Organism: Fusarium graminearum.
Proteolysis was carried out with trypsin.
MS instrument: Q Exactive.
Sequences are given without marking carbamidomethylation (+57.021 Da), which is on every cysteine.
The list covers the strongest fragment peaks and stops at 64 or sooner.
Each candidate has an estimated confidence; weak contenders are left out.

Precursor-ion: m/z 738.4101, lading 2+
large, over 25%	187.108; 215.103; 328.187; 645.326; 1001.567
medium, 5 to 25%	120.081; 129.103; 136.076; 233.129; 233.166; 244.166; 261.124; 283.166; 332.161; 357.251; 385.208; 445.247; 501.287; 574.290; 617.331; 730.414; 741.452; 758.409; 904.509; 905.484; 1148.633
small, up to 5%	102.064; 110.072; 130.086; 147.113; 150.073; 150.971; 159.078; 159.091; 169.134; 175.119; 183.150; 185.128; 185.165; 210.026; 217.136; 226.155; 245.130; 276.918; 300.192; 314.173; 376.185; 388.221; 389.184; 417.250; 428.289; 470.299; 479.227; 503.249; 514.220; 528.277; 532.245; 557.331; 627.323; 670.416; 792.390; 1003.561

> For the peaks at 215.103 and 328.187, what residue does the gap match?
Here the gap is 113.084, a match for leucine or isoleucine (L/I) with its residue mass of 113.084.

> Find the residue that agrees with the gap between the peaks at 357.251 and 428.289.
For a gap of 71.038, the match is alanine (A), with residue mass 71.037.

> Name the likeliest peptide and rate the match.
1. DVLFPYALEALPK	0.99

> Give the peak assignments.
120.081 -> Imm-F | 129.103 -> y1-H2O | 130.086 -> y1-NH3 | 136.076 -> Imm-Y | 147.113 -> y1 | 185.128 -> int AL | 187.108 -> a2 | 215.103 -> b2 | 217.136 -> int FP-CO | 226.155 -> y2-H2O | 233.129 -> int PY-CO | 244.166 -> y2 | 245.130 -> int FP | 261.124 -> int PY | 300.192 -> a3 | 314.173 -> int ALE | 328.187 -> b3 | 332.161 -> int PYA | 357.251 -> y3 | 385.208 -> int ALEA | 428.289 -> y4 | 445.247 -> int PYAL | 479.227 -> int FPYA | 501.287 -> y9²⁺ | 557.331 -> y5 | 574.290 -> int PYALE | 645.326 -> int PYALEA | 670.416 -> y6 | 741.452 -> y7 | 904.509 -> y8 | 1001.567 -> y9 | 1148.633 -> y10

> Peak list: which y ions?
y1, y2, y3, y4, y5, y6, y7, y8, y9 and y10.

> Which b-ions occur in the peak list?
b2 and b3.

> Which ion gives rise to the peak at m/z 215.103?
For m/z 215.103, the assignment is b2: the first 2 residues (DV), charge 1+.

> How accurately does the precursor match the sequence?
Calculated m/z: 738.4109; error: -1.0 ppm.